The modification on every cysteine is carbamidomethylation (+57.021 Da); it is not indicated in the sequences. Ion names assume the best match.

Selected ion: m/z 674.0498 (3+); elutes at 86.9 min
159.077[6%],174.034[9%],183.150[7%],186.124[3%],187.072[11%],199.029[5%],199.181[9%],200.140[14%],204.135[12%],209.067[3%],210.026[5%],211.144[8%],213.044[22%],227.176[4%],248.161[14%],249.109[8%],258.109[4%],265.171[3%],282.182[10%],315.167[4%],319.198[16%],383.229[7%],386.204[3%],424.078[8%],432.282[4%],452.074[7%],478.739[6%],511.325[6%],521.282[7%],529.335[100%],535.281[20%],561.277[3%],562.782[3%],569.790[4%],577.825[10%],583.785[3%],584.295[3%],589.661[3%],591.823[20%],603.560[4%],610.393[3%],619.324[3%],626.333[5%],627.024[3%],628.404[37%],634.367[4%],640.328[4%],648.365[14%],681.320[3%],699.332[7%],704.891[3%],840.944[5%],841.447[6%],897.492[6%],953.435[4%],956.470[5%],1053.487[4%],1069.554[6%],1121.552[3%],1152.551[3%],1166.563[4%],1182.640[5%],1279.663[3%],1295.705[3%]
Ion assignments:
y2 +TK: 248.16
y3 +A: 319.20
y4 +L: 432.28
y5 +P: 529.34
y5++: 265.17
y6 +V: 628.40
b2 +GE: 187.07
b3 +A: 258.11
b4 +K: 386.20
b7 +PTD: 699.33
b9 +KE: 956.47
b9++: 478.74
b10 +I: 1069.55
b10++: 535.28
b11 +I: 1182.64
b11++: 591.82
b12++ +I: 648.37
y5-H2O: 511.33
y6-H2O: 610.39
b7-H2O: 681.32
a2: 159.08
int(PL-CO): 183.15
int(II-CO): 199.18
int(AK): 200.14
int(PL): 211.14
int(II): 227.18
int(PLA): 282.18
int(PLAT): 383.23
Best match: GEAKPTDKEIIID(-18.01)VPLATK, probable, 90%
Modifications: dehydration on D13
Monoisotopic mass: 2019.1252 Da
Bond coverage: 13 of 18
Protein match: Photosystem I reaction center subunit III, chloroplastic (PSAF, P12356)
Taxon: Chlamydomonas reinhardtii

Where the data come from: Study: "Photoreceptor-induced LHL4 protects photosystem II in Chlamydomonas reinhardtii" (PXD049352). In terms of species, the sample is from Chlamydomonas reinhardtii. The study examines how the LHC-like protein LHL4, induced by UV-B and blue light photoreceptor signalling in Chlamydomonas reinhardtii, protects photosystem II under light stress. Crosslinking mass spectrometry was applied to LHL4-containing blue native gel bands from thylakoids to map its interaction with monomeric photosystem II core complexes. Digest: trypsin. Instrument used: Orbitrap Exploris 480.